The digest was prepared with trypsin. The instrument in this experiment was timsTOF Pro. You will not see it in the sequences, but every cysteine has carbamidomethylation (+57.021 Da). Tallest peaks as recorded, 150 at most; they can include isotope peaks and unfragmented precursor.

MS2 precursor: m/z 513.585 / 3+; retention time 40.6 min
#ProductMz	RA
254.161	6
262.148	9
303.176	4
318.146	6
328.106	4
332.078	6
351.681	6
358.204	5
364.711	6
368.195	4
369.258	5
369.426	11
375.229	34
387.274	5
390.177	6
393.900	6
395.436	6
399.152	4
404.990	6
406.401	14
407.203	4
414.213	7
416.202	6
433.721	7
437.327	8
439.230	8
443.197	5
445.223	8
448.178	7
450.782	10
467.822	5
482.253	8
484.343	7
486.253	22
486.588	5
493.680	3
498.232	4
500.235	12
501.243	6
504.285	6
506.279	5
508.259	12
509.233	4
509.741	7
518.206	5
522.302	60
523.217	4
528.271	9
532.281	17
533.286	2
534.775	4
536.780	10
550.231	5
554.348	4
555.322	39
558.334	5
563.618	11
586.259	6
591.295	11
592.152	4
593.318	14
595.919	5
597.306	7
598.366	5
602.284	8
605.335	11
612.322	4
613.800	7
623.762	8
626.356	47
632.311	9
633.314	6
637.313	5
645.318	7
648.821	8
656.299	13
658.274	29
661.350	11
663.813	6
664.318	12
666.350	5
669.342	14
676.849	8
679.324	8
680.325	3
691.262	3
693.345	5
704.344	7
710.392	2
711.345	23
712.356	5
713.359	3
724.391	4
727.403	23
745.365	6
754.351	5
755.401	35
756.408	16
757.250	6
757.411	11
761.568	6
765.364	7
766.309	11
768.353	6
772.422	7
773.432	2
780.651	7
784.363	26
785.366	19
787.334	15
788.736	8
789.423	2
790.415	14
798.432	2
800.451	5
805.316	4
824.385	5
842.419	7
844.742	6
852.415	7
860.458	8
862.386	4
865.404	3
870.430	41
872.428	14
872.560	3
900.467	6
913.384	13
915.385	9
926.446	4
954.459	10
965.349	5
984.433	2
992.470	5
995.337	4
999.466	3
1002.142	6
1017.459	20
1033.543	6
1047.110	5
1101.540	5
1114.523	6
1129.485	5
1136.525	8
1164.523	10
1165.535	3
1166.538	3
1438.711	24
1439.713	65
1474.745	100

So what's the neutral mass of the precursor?
From (m/z − 1.00728) × 3 we get 1537.733 Da.

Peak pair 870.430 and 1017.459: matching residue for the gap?
With a residue mass of 147.035, methionine (M) with oxidation matches the gap of 147.029.

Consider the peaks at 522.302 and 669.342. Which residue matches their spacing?
The two peaks differ by 147.040; this matches methionine (M) with oxidation, residue mass 147.035.

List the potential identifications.
VIRADAEDM[Oxidation]FLSR (prob. 99%)

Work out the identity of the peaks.
y2 262.148 | y3-NH3 358.204 | b3 369.258 | y3 375.229 | b9-H2O++ 500.235 | y4-H2O 504.285 | b9++ 509.233 | y4 522.302 | int(DM[Oxidation]FL) 523.217 | y9++ 550.231 | b5 555.322 | a6 598.366 | y5-CH4SO 605.335 | b6 626.356 | y11++ 663.813 | y5 669.342 | y12-H2O++ 711.345 | a7 727.403 | b7 755.401 | b7 isotope 756.408 | b7 2nd isotope 757.411 | y6 784.363 | y6 isotope 785.366 | b8-H2O 852.415 | b8 870.430 | y8 984.433 | b9-H2O 999.466 | b9 1017.459 | b10 1164.523 | b10 isotope 1165.535 | b10 2nd isotope 1166.538 | y12 1439.713

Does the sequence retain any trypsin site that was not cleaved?
1 found, after R3.

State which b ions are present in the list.
b3, b5, b6, b7, b8, b9 and b10.

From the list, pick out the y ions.
y2, y3, y4, y5, y6, y8, y9, y11 and y12.

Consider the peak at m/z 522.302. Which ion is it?
m/z 522.302 = y4; the last 4 residues (FLSR), charge 1+.